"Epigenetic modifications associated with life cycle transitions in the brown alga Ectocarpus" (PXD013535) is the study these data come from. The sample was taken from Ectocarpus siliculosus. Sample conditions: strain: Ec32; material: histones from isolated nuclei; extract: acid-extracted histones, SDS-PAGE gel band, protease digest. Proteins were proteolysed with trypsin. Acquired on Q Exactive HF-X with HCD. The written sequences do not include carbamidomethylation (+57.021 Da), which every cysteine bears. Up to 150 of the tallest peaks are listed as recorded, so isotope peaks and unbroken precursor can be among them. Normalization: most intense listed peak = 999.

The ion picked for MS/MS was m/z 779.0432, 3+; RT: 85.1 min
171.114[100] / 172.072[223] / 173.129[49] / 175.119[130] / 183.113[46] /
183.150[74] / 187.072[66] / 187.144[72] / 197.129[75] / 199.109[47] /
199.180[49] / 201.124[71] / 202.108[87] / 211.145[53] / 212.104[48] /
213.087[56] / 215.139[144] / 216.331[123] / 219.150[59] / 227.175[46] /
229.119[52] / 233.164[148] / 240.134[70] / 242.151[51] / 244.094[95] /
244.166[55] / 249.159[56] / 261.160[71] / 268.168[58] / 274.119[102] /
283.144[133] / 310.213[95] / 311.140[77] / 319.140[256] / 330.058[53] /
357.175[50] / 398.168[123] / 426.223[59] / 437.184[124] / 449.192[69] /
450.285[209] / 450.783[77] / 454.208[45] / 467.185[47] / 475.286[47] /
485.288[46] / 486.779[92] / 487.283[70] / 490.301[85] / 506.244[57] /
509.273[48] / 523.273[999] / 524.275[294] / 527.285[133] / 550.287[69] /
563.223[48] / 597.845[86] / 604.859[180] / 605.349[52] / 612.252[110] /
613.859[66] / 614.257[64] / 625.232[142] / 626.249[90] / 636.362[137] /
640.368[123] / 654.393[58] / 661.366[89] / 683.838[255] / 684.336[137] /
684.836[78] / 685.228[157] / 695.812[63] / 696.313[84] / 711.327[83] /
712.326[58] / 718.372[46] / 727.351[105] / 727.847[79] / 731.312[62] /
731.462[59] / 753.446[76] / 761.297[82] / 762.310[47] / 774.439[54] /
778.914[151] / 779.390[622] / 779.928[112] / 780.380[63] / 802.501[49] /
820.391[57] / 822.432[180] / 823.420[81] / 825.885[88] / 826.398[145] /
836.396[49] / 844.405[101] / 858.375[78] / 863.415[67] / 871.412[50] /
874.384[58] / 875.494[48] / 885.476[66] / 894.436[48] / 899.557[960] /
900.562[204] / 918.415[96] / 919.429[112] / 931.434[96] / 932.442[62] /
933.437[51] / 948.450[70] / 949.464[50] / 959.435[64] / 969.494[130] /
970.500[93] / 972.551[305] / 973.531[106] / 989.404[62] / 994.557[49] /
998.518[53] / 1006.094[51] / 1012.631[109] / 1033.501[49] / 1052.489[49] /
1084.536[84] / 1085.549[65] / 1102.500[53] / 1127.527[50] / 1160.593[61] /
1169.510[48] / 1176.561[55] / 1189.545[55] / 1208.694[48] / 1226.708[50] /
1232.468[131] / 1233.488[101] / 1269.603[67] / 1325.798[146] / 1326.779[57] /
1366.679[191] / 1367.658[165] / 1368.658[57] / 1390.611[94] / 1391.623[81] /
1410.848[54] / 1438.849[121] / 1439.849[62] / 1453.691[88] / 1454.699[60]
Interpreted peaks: 523.27 y4, 524.28 y4+i, 319.14 b3, 683.84 y11²⁺, 172.07 b2, 1366.68 y11, 822.43 y6, 684.34 y11²⁺+i, 636.36 y5, 175.12 y1, 969.49 y7, 398.17 int(PGQD), 727.35 y12²⁺, 970.50 y7+i, 1453.69 y12, 1084.54 y8, 727.85 y12²⁺+i, 684.84 y11²⁺+2i, 1269.60 y10, 731.31 int(PGQDFW), 1454.70 y12+i, 426.22 y3, 506.24 y4-NH3, 820.39 y13²⁺
Candidate sequences:
1. GNFYLTWSPGQDFWIPHNR [99%]
Modified residues: none
Formula: C111H147N29O28
Monoisotopic mass: 2334.0970 Da
Precursor mass error: +4.6 ppm
Share of listed intensity explained: 25%
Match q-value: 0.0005
Protein: Photosystem II stability/assembly factor HCF136 (HCF, D7FML1)
Position in protein: 279-297
Precursor neutral mass: 2334.108 Da
Residues whose order the peaks leave open: G1-N2, Y4-T6, G10-Q11, H17-N18